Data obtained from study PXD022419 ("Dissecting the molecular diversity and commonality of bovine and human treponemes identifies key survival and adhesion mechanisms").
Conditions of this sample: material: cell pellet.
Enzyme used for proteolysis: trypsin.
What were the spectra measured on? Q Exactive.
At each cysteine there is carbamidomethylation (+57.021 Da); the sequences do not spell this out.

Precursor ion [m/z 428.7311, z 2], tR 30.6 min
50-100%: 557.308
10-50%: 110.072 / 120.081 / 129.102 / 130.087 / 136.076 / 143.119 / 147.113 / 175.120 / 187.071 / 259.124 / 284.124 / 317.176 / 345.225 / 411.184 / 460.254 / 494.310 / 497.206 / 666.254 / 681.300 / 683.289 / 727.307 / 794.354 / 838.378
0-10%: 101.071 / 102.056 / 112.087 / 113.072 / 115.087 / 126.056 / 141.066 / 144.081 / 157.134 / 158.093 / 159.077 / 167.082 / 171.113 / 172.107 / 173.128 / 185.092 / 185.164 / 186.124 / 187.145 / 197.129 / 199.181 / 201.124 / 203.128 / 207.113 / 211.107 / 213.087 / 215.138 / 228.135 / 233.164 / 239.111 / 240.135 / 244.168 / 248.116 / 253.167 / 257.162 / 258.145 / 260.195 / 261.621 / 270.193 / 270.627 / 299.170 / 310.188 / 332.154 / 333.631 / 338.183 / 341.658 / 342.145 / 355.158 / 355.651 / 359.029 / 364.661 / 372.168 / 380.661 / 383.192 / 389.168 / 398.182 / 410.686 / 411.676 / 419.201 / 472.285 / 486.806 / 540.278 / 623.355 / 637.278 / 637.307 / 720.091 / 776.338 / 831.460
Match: ADIPDAVR (95%)
Monoisotopic mass: 855.4450 Da; Share of listed intensity explained: 29%; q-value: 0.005; Source protein: Beta-galactosidase (HMPREF9195_01651, A0AA87TEP4); Position in protein: 674-681; Precursor neutral mass: 855.448 Da
Fragment assignments: 175.12 y1 +R | 345.23 y3 +AV | 460.25 y4 +D | 557.31 y5 +P | 187.07 b2 +AD | 158.09 y1-NH3 | 257.16 y2-NH3 | 540.28 y5-NH3 | 159.08 a2 | 284.12 int(PDA) | 383.19 int(PDAV) | 112.09 imm(R-NH3)